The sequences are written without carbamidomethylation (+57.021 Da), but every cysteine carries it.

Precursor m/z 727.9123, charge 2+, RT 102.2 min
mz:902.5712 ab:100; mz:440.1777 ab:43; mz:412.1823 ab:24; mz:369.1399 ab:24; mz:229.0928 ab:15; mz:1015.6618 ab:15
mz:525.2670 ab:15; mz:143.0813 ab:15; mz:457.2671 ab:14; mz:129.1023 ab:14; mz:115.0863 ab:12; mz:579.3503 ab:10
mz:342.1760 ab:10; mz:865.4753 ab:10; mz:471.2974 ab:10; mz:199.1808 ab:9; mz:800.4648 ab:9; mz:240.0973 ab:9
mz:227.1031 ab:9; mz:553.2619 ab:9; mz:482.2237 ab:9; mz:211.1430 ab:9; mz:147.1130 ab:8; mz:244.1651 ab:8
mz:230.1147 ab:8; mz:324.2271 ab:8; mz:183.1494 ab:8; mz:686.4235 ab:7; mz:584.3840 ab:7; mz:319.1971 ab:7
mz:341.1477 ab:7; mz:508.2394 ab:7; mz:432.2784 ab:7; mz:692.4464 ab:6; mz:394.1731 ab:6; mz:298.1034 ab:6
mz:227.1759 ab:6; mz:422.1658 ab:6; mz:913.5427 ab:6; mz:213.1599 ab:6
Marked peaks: y1+ 147.1130, y3+ 319.1971, y4+ 432.2784, y5+ 579.3503, y8+ 902.5712, y9+ 1015.6618, b2+ 143.0813, b3+ 240.0973, b5+ 440.1777, b6+ 553.2619, y1-H2O+ 129.1023, b5-H2O+ 422.1658, a2+ 115.0863, a5+ 412.1823, a6+ 525.2670, internal IP-CO 183.1494, internal II-CO 199.1808, internal IP 211.1430, internal II 227.1759, internal N(-nh3)AE 298.1034, internal IPI 324.2271, internal AN(-nh3)AE 369.1399, internal PIIF 471.2974, internal PIIFL 584.3840
Matches:
1. AAN(-nh3)AEIPIIFLTAK, 0.75
2. none of these, 0.25
Measured neutral mass: 1453.810 Da

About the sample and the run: Proteins were digested with trypsin. MS2 spectra: HCD, acquired on Orbitrap Exploris 480.